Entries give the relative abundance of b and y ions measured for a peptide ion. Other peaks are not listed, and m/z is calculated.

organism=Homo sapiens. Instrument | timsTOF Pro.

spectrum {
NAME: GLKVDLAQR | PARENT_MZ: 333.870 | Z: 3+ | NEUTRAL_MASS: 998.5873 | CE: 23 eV
#m/z, abundance (%), Annotation
374.215, 100, y_3
487.299, 90, y_4
513.303, 81, b_5
602.326, 29, y_5
701.394, 51, y_6
}

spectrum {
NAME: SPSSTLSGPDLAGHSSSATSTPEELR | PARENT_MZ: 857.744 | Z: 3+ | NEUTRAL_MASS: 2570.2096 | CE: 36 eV
#m/z, abundance (%), Annotation
288.203, 45, y_2
460.204, 44, b_5
546.288, 32, y_4
573.288, 68, b_6
643.341, 29, y_5
654.315, 56, b_14++
660.320, 20, b_7
701.334, 25, y_13++
717.341, 6, b_8
729.845, 60, y_14++
741.347, 100, b_16++
744.389, 38, y_6
765.363, 20, y_15++
820.382, 47, b_18++
821.905, 27, y_16++
831.421, 49, y_7
870.905, 46, b_19++
927.945, 67, y_18++
929.421, 60, b_10
932.468, 67, y_8
956.456, 53, y_19++
999.972, 59, y_20++
1003.505, 26, y_9
1056.514, 85, y_21++
1090.537, 24, y_10
1107.038, 41, y_22++
1150.554, 23, y_23++
1177.570, 5, y_11
1194.070, 45, y_24++
1264.602, 45, y_12
}

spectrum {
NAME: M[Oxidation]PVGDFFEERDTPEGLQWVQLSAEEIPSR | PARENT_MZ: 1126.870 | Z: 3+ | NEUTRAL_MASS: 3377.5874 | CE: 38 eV
#m/z, abundance (%), Annotation
344.164, 67, b_3
359.204, 61, y_3
401.185, 61, b_4
472.288, 61, y_4
601.330, 51, y_5
663.281, 19, b_6
670.285, 69, b_11++
730.373, 21, y_6
810.349, 24, b_7
888.442, 55, y_8
918.909, 50, b_16++
970.000, 6, y_17++
982.938, 55, b_17++
1001.526, 32, y_9
1068.434, 100, b_9
1075.978, 92, b_18++
1125.512, 33, b_19++
1129.585, 26, y_10
1189.542, 60, b_20++
1220.609, 53, y_21++
1228.653, 35, y_11
1246.084, 39, b_21++
1325.118, 6, b_23++
1339.562, 18, b_11
1358.664, 65, y_23++
1414.733, 28, y_12
1542.791, 24, y_13
}

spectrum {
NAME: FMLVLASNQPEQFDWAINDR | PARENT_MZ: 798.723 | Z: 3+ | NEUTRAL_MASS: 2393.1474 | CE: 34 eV
#m/z, abundance (%), Annotation
279.116, 57, b_2
387.698, 71, y_6++
392.200, 57, b_3
404.189, 59, y_3
491.269, 49, b_4
517.273, 72, y_4
582.775, 100, y_9++
588.310, 59, y_5
604.353, 73, b_5
675.390, 48, b_6
695.823, 71, y_11++
759.852, 62, y_12++
774.389, 51, y_6
860.390, 42, y_14++
889.416, 47, y_7
895.908, 54, y_15++
952.450, 63, y_16++
1001.984, 87, y_17++
1004.523, 40, b_9
1036.485, 26, y_8
1058.526, 36, y_18++
1164.543, 46, y_9
1230.619, 7, b_11
1390.639, 27, y_11
}

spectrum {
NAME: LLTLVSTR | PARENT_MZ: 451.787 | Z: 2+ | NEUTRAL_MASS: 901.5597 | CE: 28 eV
#m/z, abundance (%), Annotation
227.175, 46, b_2
276.167, 36, y_2
328.223, 28, b_3
363.199, 42, y_3
462.267, 37, y_4
575.351, 31, y_5
676.399, 100, y_6
789.483, 41, y_7
}